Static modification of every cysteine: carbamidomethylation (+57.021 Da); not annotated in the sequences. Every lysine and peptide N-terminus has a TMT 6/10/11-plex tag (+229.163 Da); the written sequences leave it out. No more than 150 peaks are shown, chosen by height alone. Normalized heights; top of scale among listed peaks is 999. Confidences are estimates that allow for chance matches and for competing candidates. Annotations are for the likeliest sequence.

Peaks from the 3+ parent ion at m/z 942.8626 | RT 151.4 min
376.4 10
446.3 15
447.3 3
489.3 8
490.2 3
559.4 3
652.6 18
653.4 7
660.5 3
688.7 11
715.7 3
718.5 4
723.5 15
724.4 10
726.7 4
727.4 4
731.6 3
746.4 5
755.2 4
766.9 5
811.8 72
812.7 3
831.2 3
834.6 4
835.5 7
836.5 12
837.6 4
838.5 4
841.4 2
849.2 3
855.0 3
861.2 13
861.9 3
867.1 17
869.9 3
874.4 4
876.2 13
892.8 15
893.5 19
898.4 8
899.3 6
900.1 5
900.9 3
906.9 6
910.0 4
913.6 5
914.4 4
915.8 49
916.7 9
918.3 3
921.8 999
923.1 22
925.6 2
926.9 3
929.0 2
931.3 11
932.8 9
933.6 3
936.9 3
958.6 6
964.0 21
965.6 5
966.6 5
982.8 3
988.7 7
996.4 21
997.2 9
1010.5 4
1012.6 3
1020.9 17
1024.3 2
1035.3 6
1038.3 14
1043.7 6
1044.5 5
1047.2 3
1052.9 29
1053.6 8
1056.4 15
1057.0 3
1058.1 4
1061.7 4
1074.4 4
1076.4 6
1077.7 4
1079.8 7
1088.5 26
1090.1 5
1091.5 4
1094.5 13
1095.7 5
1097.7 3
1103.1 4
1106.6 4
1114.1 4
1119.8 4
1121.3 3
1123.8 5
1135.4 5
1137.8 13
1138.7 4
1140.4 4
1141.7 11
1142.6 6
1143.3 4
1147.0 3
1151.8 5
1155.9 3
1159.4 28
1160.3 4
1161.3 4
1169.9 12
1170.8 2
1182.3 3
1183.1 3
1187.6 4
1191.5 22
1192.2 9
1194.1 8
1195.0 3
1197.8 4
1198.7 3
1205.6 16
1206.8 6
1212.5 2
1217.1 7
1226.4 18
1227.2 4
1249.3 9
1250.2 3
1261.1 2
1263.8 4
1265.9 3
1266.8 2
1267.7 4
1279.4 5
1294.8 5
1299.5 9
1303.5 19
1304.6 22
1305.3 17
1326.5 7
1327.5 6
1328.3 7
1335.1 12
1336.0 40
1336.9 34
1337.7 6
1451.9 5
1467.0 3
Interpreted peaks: y10(2+) (811.8), y16(2+) (1191.5), b13(2+) (996.4), b14(2+) +L (1052.9), b15(2+) +A (1088.5)
Rank 1: TDLEM[Oxidation]QIEGLKEELAYLK
P(correct): 99%
Modifications: oxidation on M5 | Formula: C118[13C]12H215N24[15N]3O39S | Bonds covered: 5 of 17 | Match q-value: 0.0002 | From protein: Keratin, type I cytoskeletal 19 (KRT19, P08727)

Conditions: The sample is from Homo sapiens. Proteins were digested with trypsin. Setup: Orbitrap Fusion Lumos, CID. Fragments were measured at unit resolution, so match them within 0.5 m/z.